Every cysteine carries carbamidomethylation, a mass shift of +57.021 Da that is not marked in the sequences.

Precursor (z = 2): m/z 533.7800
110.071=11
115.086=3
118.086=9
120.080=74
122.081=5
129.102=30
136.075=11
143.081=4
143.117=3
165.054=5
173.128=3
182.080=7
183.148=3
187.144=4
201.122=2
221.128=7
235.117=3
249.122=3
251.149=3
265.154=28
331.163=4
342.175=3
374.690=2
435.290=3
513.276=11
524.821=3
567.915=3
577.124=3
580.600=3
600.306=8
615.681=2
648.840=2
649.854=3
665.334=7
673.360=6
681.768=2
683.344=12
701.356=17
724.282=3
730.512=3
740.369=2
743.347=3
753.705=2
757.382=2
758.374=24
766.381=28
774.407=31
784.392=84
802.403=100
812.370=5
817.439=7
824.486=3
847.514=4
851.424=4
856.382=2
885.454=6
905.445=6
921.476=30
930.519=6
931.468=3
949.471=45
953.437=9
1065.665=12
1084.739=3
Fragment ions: 118.086 = y1, 120.080 = imm. F, 221.128 = TF-CO internal, 249.122 = TF internal, 265.154 = y2, 342.175 = b6-H2O++, 513.276 = b4, 600.306 = b5, 673.360 = a6, 683.344 = b6-H2O, 701.356 = b6, 774.407 = a7, 784.392 = b7-H2O, 802.403 = b7, 921.476 = a8, 931.468 = b8-H2O, 949.471 = b8
ID: RLNESTTFV, 0.98
Modified residues: none
Molecular formula: C46H75N13O16
Calculated mass: 1065.5455 Da
Backbone bonds with an ion: 5 of 8
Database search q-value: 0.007
From protein: Deoxynucleotidyltransferase terminal-interacting protein 1 (DNTTIP1, Q9H147)
Location: 206-214
Neutral mass: 1065.545 Da
Order not shown by the fragments: R1-E4

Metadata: Experimental condition: organism: Homo sapiens infected with Mycobacterium bovis BCG; strain: THP-1; material: macrophage-like cells (PMA-differentiated); treatment: infection with BCG-GFP; extract: HLA class I-bound peptides (W6/32 immunoprecipitation); fraction: pooled odd HPLC fractions. The peptides under study were measured in the absence of a protease digestion step. Spectrometer: Orbitrap Fusion Lumos.